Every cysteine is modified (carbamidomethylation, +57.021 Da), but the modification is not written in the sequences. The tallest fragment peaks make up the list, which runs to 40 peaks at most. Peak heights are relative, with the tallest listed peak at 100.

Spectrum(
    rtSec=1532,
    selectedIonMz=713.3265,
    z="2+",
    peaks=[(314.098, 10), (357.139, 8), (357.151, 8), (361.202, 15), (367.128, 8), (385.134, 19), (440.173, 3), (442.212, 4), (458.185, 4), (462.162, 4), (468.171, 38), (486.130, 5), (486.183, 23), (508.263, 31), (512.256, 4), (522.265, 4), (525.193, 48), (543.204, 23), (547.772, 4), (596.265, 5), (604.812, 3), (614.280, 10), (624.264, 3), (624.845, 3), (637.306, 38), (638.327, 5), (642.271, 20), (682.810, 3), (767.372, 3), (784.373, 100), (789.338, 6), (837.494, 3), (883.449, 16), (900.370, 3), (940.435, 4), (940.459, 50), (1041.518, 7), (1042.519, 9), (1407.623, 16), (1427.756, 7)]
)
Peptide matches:
* [Gln->pyro-Glu]-QSDATGVFEFWR 0.99
Modifications: cyclisation to pyroglutamate on the N-terminus
Mass error: +1.7 ppm
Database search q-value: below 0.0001
From protein: Glycoside hydrolase family 57 (Amuc_1868, B2UN71)
Location: 248-259
Protein's organism: Akkermansia muciniphila
Measured neutral mass: 1424.638 Da
Marked peaks: 784.373 y5, 940.459 y7, 525.193 b6-H2O, 637.306 y4, 468.171 b5-H2O, 508.263 y3, 543.204 b6, 486.183 b5, 642.271 b7, 385.134 b4, 883.449 y6, 361.202 y2, 614.280 a7, 314.098 b3, 1042.519 y8 isotope, 357.139 a4, 367.128 b4-H2O, 1041.518 y8, 789.338 b8, 458.185 a5, 547.772 y9-H2O^2+, 512.256 y8-H2O^2+, 900.370 b9-H2O, 624.264 b7-H2O

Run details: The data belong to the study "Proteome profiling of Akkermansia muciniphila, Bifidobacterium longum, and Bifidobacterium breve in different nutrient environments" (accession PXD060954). This one is from Akkermansia muciniphila ATCC BAA-835. The study asks how glycans shape growth and protein expression of Akkermansia muciniphila, Bifidobacterium breve and Bifidobacterium longum in monoculture and pairwise co-culture. Cultures were grown anaerobically for 24 h in BHI base medium alone or with glucose + N-acetylglucosamine, mucin or arabinoxylan, with three biological replicates each, and analysed by label-free proteomics. The sample: strain: ATCC BAA-835; treatment: monoculture; medium: BHI base medium; material: cell pellet; time: 24 h. Protease for the digest: trypsin. Instrument = timsTOF Pro.